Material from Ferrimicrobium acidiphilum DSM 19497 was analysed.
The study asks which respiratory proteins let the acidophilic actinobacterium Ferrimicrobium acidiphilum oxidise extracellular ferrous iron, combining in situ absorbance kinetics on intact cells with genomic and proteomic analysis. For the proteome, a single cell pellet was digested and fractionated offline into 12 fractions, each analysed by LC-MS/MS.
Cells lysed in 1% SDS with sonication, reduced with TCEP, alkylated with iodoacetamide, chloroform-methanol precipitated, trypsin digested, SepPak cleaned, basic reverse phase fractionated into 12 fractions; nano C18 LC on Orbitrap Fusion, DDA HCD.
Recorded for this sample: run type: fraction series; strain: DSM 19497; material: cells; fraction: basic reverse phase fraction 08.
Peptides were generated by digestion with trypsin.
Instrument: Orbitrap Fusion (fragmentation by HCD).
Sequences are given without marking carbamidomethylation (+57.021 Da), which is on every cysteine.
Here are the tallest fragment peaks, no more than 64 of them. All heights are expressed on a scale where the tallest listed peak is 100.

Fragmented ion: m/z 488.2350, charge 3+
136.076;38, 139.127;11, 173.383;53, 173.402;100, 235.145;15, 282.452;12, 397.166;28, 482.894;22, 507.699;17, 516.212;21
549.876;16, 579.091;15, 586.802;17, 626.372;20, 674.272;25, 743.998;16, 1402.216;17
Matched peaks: Imm-Y 136.076, b4 397.166, b9-NH3^2 507.699, b9^2 516.212, y6 626.372, b6 674.272
Matches:
- HGAMYNYGHVVSK	fairly high, 90%
PTMs: none | Formula: C65H95N19O18S | Bond coverage: 4 of 12 | Protein match: cytochrome-c oxidase (ctaC2, A0A0D8FR91) | Protein's organism: Ferrimicrobium acidiphilum | Observed mass: 1461.683 Da